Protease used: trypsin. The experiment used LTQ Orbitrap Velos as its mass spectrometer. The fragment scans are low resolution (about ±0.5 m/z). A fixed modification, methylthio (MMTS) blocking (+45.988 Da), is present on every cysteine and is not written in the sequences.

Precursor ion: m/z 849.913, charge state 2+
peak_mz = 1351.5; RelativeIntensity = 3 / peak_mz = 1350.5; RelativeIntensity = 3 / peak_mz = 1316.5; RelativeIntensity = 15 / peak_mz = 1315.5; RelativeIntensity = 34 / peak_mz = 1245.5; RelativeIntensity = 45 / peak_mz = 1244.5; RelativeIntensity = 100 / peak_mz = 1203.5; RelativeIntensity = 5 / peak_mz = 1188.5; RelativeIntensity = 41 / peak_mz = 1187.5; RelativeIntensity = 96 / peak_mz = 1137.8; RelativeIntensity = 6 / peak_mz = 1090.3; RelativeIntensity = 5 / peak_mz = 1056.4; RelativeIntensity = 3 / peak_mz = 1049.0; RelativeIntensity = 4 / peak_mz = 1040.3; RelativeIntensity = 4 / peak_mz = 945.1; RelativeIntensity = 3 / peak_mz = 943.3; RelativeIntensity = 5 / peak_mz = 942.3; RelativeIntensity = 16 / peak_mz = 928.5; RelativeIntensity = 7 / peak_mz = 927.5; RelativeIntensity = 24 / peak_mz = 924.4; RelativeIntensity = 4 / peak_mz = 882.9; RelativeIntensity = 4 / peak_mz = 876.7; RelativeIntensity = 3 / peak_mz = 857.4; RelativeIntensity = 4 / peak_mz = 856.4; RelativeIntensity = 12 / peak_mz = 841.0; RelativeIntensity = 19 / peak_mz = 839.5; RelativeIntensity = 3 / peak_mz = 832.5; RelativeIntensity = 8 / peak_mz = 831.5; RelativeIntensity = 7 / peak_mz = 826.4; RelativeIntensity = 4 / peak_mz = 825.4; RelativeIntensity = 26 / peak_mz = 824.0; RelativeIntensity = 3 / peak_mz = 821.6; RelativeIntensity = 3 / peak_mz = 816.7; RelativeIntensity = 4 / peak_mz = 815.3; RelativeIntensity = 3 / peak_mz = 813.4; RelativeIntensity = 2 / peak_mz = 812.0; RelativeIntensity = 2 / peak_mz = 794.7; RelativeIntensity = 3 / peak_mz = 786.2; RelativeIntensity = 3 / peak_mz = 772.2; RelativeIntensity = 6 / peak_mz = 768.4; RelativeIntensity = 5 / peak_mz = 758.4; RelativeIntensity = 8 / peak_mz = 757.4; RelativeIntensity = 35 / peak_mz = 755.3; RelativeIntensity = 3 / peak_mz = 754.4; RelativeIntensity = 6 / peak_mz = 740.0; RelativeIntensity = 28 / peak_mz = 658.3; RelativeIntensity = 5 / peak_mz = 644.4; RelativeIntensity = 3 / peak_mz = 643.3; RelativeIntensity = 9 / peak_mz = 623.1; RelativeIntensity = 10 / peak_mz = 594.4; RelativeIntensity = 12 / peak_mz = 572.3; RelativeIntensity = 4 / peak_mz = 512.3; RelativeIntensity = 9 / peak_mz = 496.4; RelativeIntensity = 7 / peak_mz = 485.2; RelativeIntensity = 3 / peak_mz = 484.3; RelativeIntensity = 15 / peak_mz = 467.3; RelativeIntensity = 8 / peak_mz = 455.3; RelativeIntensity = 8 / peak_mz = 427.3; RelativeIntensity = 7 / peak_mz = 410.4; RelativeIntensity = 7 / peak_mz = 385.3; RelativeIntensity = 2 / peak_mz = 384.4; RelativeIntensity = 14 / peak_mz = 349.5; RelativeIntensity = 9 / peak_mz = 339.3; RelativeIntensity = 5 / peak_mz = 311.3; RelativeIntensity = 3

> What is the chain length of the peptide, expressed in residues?
The peptide is 15 residues long.

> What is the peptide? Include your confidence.
YGYAGPYAVNFFTTK
Posterior probability: 99%

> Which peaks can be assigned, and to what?
1244.5 y11, 1187.5 y10, 1245.5 y11 iso1, 1188.5 y10 iso1, 757.4 y6, 1315.5 y12, 740.0 y13 2+, 825.4 b8-H2O, 927.5 y8, 841.0 precursor-H2O 2+, 942.3 b9, 1316.5 y12 iso1, 484.3 a5, 384.4 b3, 856.4 y7, 594.4 y10 2+, 623.1 y11 2+, 512.3 b5, 643.3 y5, 455.3 b4, 758.4 y6 iso1, 496.4 y4, 928.5 y8 iso1, 772.2 b7, 754.4 b7-H2O, 768.4 y14 2+, 1203.5 b11, 658.3 y12 2+, 943.3 b9 iso1, 857.4 y7 iso1, 924.4 b9-H2O, 826.4 b8-H2O iso1, 1350.5 b12, 1056.4 b10, 839.5 y7-NH3, 815.3 a8, 1351.5 b12 iso1, 755.3 b7-H2O iso1, 644.4 y5 iso1, 385.3 b3 iso1

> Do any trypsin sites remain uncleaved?
Zero.

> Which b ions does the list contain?
b3, b4, b5, b7, b9, b10, b11 and b12.

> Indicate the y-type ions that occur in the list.
y4, y5, y6, y7, y8, y10, y11, y12, y13 and y14.